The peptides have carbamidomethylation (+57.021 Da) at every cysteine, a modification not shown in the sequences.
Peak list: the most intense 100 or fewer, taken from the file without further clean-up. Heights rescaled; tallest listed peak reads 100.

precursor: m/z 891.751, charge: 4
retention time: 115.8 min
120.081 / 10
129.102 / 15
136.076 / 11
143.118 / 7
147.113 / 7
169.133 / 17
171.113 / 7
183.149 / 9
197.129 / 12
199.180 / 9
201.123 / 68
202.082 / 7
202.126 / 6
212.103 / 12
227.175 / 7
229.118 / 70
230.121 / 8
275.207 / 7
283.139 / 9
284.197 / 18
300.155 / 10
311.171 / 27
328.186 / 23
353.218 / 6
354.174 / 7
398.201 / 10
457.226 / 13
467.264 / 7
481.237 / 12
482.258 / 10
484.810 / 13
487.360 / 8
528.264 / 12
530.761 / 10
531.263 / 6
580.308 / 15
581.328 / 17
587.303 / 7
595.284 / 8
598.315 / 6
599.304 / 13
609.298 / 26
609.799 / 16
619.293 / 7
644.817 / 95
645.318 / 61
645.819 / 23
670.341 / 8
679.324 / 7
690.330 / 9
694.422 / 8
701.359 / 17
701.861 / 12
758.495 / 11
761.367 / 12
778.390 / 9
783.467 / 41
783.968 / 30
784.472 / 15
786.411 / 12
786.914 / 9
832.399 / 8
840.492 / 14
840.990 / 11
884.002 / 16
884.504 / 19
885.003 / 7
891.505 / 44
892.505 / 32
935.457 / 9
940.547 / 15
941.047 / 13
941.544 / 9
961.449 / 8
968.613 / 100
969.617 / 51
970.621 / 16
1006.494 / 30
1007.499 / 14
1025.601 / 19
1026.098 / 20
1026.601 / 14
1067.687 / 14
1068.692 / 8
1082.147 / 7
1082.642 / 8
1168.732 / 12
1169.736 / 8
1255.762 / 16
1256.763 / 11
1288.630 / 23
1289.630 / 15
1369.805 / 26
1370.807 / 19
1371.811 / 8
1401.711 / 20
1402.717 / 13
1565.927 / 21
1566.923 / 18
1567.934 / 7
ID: DIVEAAAQHAPNALIGIISNPVNSTVPIAAEVLKK
Confidence: confident
Modified residues: none
Chemical formula: C159H267N43O49
Bond coverage: 25 of 34
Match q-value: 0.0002
Taxon: Tenebrio molitor
Neutral mass: 3562.975 Da
Peak labels: y9 = 968.61, b13 2+ = 644.82, b2 = 229.12, a2 = 201.12, b13 2+ isotope = 645.32, y9 isotope = 969.62, y15 2+ = 783.47, y15 2+ isotope = 783.97, b10 = 1006.49, int. NPV = 311.17, y13 = 1369.81, b12 2+ = 609.30, b13 2+ 2nd isotope = 645.82, b13 = 1288.63, b3 = 328.19, y15 = 1565.93, y20 2+ isotope = 1026.10, b14 = 1401.71, y13 isotope = 1370.81, y20 2+ = 1025.60, y17 2+ isotope = 884.50, int. LIG = 284.20, y15 isotope = 1566.92, int. PIAAEV = 581.33, int. PV-CO = 169.13, b14 2+ = 701.36, y12 = 1255.76, y17 2+ = 884.00, y9 2nd isotope = 970.62, b12 2+ isotope = 609.80, y18 2+ = 940.55, b13 isotope = 1289.63, y1-H2O = 129.10, y15 2+ 2nd isotope = 784.47, y10 = 1067.69, b10 isotope = 1007.50, y20 2+ 2nd isotope = 1026.60, y16 2+ = 840.49, y9 2+ = 484.81, b4 = 457.23, y18 2+ isotope = 941.05, b14 isotope = 1402.72, b6 = 599.30, b14 2+ isotope = 701.86, y11 = 1168.73, b5 = 528.26, int. PV = 197.13, int. PN = 212.10, b16 2+ = 786.41, y12 isotope = 1256.76, y16 2+ isotope = 840.99, int. PIAAE = 482.26, int. SNPV = 398.20, int. VEA = 300.16, y18 2+ 2nd isotope = 941.54, b9 = 935.46, b16 2+ isotope = 786.91, int. APN = 283.14, int. LI-CO = 199.18, y10 isotope = 1068.69, b7 = 670.34, y21 2+ isotope = 1082.64, y11 isotope = 1169.74, b2 isotope = 230.12, y13 2nd isotope = 1371.81, y4 = 487.36, int. IG = 171.11, y15 2nd isotope = 1567.93, y17 2+ 2nd isotope = 885.00, y21 2+ = 1082.15, int. SN = 202.08, y2 = 275.21, int. LI = 227.18, int. APNA = 354.17, y1 = 147.11, int. IG-CO = 143.12, a2 isotope = 202.13, int. PIAA = 353.22, int. PVNSTV = 598.32

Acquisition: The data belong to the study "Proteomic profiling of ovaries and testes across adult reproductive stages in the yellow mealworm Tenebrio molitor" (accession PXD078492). The analysed material came from Tenebrio molitor. The study profiles the proteomes of adult yellow mealworm gonads to follow reproductive ageing. Ovaries and testes were taken from one eclosion cohort at 1, 20 and 50 days after eclosion: newly emerged adults, peak oviposition and post-peak. Sample conditions: material: ovary; time: 1 days post-eclosion. Proteins were cut into peptides with trypsin. Instrument: Q Exactive HF, HCD.